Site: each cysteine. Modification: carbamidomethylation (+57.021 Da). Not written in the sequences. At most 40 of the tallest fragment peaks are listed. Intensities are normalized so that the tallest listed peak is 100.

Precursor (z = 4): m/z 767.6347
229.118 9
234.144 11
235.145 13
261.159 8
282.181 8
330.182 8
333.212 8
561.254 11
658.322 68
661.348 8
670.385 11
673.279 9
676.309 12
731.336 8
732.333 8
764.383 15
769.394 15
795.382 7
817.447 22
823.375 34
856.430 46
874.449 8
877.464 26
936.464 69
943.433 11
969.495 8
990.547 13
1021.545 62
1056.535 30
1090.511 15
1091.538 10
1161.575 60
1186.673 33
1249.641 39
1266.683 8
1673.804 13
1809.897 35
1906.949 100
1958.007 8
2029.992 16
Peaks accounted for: 234.14 [y2 +SK], 333.21 [y3 +V], 670.39 [y6 +SHI], 1021.55 [y9 +GFF], 1249.64 [y11 +PM], 1809.90 [y16], 1906.95 [y17 +P], 676.31 [b5], 823.38 [b6 +F], 936.46 [b7 +L], 1161.58 [b10 +PGA], 235.15 [a2], 795.38 [a6], 229.12 [internal VE], 261.16 [internal FL], 658.32 [internal PPVYSN]
Sequence: YVEFHFLPGAPPVYSNPMGFFSHIVSK (0.90)
Modifications: none
Elemental formula: C149H207N33O36S
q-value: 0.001
From protein: Si:ch211-288g17.4 (si:ch211-288g17.4, F6NMD4)
Position in protein: 146-172
Species: Danio rerio
Residues whose order the peaks leave open: Y1-H5, P8-A10, P12-N16, P17-M18, G19-F21, S22-I24, S26-K27

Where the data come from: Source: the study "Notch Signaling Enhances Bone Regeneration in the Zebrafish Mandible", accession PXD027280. The sample is from Danio rerio. The sample was digested using trypsin. The instrument was Q Exactive HF. Fragment m/z values are singly charged equivalents where a charge could be assigned, and as recorded otherwise.